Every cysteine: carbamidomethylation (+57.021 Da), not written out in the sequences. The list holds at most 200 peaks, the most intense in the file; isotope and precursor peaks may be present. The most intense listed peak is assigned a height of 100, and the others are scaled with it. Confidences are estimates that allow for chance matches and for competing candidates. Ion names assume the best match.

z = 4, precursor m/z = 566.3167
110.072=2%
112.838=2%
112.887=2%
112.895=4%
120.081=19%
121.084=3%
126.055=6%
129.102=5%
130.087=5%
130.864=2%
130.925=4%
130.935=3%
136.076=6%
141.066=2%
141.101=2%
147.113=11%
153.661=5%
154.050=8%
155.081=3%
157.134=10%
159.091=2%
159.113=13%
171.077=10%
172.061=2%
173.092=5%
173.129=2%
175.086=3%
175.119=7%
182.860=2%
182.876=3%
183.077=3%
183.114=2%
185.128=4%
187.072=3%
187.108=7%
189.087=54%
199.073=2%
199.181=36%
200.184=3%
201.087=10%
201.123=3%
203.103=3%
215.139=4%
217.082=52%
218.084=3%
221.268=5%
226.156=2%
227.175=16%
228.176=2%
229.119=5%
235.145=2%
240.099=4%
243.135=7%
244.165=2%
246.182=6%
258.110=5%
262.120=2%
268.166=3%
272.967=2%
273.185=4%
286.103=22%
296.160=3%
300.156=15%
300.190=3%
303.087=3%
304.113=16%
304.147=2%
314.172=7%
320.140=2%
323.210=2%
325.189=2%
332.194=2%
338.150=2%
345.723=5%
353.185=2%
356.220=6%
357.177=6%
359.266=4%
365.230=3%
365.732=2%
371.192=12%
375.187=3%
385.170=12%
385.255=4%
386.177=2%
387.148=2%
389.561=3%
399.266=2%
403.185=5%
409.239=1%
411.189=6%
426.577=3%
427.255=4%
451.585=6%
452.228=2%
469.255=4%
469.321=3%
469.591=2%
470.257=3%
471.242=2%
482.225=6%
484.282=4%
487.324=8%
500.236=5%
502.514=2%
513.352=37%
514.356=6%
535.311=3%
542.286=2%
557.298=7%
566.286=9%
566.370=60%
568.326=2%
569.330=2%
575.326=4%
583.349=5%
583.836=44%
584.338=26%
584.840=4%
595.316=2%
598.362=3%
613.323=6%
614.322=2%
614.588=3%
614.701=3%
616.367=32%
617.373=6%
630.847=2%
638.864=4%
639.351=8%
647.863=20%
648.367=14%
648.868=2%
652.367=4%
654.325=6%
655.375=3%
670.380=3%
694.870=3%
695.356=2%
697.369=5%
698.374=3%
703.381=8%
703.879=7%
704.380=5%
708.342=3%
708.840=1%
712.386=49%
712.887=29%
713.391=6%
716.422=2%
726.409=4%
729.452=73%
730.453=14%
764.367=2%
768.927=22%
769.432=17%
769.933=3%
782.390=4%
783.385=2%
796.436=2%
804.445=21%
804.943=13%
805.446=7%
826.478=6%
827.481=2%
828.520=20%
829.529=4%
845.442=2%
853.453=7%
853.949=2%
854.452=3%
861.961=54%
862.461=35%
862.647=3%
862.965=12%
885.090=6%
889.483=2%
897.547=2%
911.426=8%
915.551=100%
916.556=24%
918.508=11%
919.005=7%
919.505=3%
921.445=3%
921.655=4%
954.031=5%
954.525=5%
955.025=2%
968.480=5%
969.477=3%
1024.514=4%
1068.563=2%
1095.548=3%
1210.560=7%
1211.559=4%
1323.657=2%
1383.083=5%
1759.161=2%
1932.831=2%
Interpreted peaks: 175.12 [y1+ +R], 385.26 [y3+ +PL], 513.35 [y4+ +K], 826.48 [y7+ +PTD], 535.31 [y9++ +SR], 583.84 [y10++ +P], 389.56 [y10+++], 647.86 [y11++ +Q], 712.39 [y12++ +E], 768.93 [y13++ +I], 804.45 [y14++ +A], 861.96 [y15++ +D], 918.51 [y16++ +I], 954.03 [y17++ +A], 227.18 [b2+ +LL], 356.22 [b3+ +E], 427.26 [b4+ +A], 655.38 [b6+ +ID], 726.41 [b7+ +A], 575.33 [y10-NH3++], 638.86 [y11-H2O++], 639.35 [y11-NH3++], 703.38 [y12-H2O++], 853.45 [y15-NH3++], 409.24 [b4-H2O+], 199.18 [a2+], 296.16 [LEA-H2O internal], 300.16 [AID internal], 314.17 [LEA internal], 353.19 [IEQ-H2O internal], 371.19 [IEQ internal], 469.26 [QPSR internal], 652.37 [PTDKPL internal], 654.33 [PSRPTD internal], 200.18 [a2+ isotope], 228.18 [b2+ isotope], 514.36 [y4+ isotope], 584.34 [y10++ isotope], 584.84 [y10++ 2nd isotope], 648.37 [y11++ isotope], 648.87 [y11++ 2nd isotope], 703.88 [y12-H2O++ isotope], 704.38 [y12-H2O++ 2nd isotope], 712.89 [y12++ isotope], 713.39 [y12++ 2nd isotope], 769.43 [y13++ isotope], 769.93 [y13++ 2nd isotope], 804.94 [y14++ isotope], 805.45 [y14++ 2nd isotope], 827.48 [y7+ isotope], 853.95 [y15-NH3++ isotope], 854.45 [y15-NH3++ 2nd isotope], 862.46 [y15++ isotope], 862.97 [y15++ 2nd isotope], 919.01 [y16++ isotope], 919.51 [y16++ 2nd isotope], 954.53 [y17++ isotope], 955.03 [y17++ 2nd isotope]
ID: LLEAIDAIEQPSRPTDKPLR [99%]
Molecular formula: C99H168N28O32; Error: -0.1 ppm; Explained intensity: 40%; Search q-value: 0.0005; Protein match: Elongation factor 1-alpha (TEF1, P02994); Measured neutral mass: 2261.238 Da; Peptide ends: one end was not made by the enzyme; Order not fixed by the main ion series: S12-R13, P14-D16, P18-L19

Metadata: Organism of origin: Saccharomyces cerevisiae. The sample: material: affinity-purified protein complexes from cell lysate; medium: YPD rich medium; time: grown to OD600 1.0; extract: anti-FLAG or IgG bead affinity purification, on-bead trypsin digest. Protease used: trypsin. The instrument in this experiment was Q Exactive HF; ions were fragmented by HCD.